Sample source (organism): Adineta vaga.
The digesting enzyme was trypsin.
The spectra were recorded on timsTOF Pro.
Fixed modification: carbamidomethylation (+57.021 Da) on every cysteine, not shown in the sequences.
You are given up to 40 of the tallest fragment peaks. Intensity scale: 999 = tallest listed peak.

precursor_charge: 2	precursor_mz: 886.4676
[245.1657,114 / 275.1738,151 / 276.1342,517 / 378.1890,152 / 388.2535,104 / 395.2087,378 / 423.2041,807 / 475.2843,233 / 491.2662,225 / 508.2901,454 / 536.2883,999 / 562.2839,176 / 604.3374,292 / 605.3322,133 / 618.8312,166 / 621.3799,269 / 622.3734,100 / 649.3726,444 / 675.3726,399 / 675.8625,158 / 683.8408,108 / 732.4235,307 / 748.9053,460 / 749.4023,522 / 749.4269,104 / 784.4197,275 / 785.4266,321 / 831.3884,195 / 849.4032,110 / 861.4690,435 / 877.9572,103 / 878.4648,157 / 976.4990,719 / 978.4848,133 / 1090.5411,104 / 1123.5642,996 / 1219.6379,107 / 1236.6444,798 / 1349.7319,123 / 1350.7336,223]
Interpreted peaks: y2 at 275.17, b3 at 276.13, y3 at 388.25, a4 at 395.21, b4 at 423.20, y4 at 475.28, a5 at 508.29, b5 at 536.29, y9 2+ at 562.28, y5 at 604.34, y10 2+ at 618.83, a6 at 621.38, b6 at 649.37, y11 2+ at 675.37, b12-H2O 2+ at 683.84, y6 at 732.42, y12 2+ at 748.91, y12 2+ 13C at 749.40, y13 2+ at 784.42, y7 at 861.47, p-NH3 2+ at 877.96, p-NH3 2+ 13C at 878.46, y8 at 976.50, y9 at 1123.56, y10-NH3 at 1219.64, y10 at 1236.64, y11 at 1349.73
Likeliest peptide: GFAFILFDEKESIQK
How sure: firm
Chemical formula: C84H126N18O24
Share of listed intensity explained: 84%
Bonds covered: 12 of 14
Order not shown by the fragments: G1-F2, Q14-K15